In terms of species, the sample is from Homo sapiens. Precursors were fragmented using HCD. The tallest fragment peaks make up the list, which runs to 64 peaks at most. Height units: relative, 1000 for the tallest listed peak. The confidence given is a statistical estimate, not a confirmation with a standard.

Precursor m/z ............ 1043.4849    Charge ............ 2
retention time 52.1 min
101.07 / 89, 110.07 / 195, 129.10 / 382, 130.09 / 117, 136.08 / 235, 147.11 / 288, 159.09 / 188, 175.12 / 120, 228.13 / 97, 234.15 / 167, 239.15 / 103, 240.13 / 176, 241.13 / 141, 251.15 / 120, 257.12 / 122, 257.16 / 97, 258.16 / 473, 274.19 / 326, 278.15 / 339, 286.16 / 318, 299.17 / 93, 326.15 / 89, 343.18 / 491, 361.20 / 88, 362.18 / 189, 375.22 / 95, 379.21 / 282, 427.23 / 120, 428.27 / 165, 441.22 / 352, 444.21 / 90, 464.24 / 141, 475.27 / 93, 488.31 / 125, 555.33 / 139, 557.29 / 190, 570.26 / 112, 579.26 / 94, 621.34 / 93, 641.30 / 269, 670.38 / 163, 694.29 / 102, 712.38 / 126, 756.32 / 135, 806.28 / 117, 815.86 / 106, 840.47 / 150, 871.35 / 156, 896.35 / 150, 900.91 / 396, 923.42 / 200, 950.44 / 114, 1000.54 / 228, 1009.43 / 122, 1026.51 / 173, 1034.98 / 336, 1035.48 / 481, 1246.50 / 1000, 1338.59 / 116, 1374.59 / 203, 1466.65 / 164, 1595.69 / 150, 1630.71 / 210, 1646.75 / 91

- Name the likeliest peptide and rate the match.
  WVGIGAQKPYDDDAEYMK (confident)

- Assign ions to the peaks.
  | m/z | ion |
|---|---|
| 147.11 | y1 |
| 278.15 | y2 |
| 441.22 | y3 |
| 570.26 | y4 |
| 641.30 | y5 |
| 756.32 | y6 |
| 871.35 | y7 |
| 1246.50 | y10 |
| 1374.59 | y11 |
| 1630.71 | y14 |
| 815.86 | y14^2+ |
| 900.91 | y16^2+ |
| 950.44 | y17^2+ |
| 286.16 | b2 |
| 343.18 | b3 |
| 712.38 | b7 |
| 840.47 | b8 |
| 129.10 | y1-H2O |
| 130.09 | y1-NH3 |
| 258.16 | a2 |
| 228.13 | int(GIG) |
| 257.12 | int(GAQ) |
| 257.16 | int(QK) |
| 299.17 | int(GIGA) |
| 101.07 | Q immonium |
| 136.08 | Y immonium |
| 159.09 | W immonium |
Another precursor seems to contribute: QLHLEGASLELSDDDTESK, 2+, precursor 1043.99. Ions: y2 234.15, b3 379.21, y4 464.24, y5 579.26, b5 621.34, y6 694.29, y8 896.35, y9 1009.43, y12 1338.59, y14 1466.65, y15 1595.69